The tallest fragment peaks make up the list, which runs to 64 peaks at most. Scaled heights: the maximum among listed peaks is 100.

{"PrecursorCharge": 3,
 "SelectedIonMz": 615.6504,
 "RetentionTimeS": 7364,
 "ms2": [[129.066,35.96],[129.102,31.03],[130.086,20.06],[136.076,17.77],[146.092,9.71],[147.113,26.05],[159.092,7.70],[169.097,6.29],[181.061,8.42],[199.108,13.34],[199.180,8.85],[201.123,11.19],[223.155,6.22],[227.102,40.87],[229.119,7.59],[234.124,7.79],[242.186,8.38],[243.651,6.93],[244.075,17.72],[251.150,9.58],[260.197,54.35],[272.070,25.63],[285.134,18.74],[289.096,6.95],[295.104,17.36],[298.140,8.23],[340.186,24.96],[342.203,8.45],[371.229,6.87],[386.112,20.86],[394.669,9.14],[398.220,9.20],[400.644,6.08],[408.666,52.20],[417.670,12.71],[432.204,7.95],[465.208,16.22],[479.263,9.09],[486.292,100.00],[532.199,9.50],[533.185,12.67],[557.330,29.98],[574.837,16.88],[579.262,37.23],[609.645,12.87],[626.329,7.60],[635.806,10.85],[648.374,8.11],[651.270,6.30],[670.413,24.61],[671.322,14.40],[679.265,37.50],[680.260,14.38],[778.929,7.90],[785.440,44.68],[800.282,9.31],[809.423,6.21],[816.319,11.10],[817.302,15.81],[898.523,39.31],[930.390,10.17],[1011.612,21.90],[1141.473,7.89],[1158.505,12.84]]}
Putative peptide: QC[Carbamidomethyl]NFFHLLDLAPELK - 99%
PTMs: carbamidomethylation on C2; Theoretical neutral mass: 1843.9291 Da; Share of listed intensity explained: 83%; Backbone bonds with an ion: 11 of 14; Source protein: Thiopurine S-methyltransferase (NEMVEDRAFT_v1g83542, A7RJ34); Position in protein: 84-98; Organism: Nematostella vectensis; Observed mass: 1843.929 Da; Termini: one end was not made by the enzyme
Peak annotations:
y1-H2O+: 129.102
y1-NH3+: 130.086
y1+: 147.113
internal AP: 169.097
internal PE-CO: 199.108
internal LD-CO: 201.123
internal HL-CO: 223.155
internal PE: 227.102
internal LD: 229.119
y2-H2O+: 242.186
y4++: 243.651
internal HL: 251.150
y2+: 260.197
b2-NH3+: 272.070
internal FH: 285.134
b2+: 289.096
internal APE: 298.140
internal PEL: 340.186
internal LLD: 342.203
y3-H2O+: 371.229
b3-NH3+: 386.112
internal FHL: 398.220
b6-H2O++: 408.666
b6++: 417.670
internal FFH: 432.204
b7-H2O++: 465.208
internal HLLD: 479.263
y4+: 486.292
b4-H2O+: 532.199
b4-NH3+: 533.185
y5+: 557.330
y10++: 574.837
b9-H2O++: 579.262
precursor-H2O+++: 609.645
b10-H2O++: 635.806
y11++: 648.374
y6+: 670.413
b11-H2O++: 671.322
b5-H2O+: 679.265
y13++: 778.929
y7+: 785.440
b6-H2O+: 816.319
b6-NH3+: 817.302
y8+: 898.523
b7-NH3+: 930.390
y9+: 1011.612
b9-NH3+: 1158.505

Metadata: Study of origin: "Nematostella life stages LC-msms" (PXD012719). Taxon: Nematostella vectensis. Digestion protease: trypsin. Spectra from Q Exactive, fragmentation method HCD.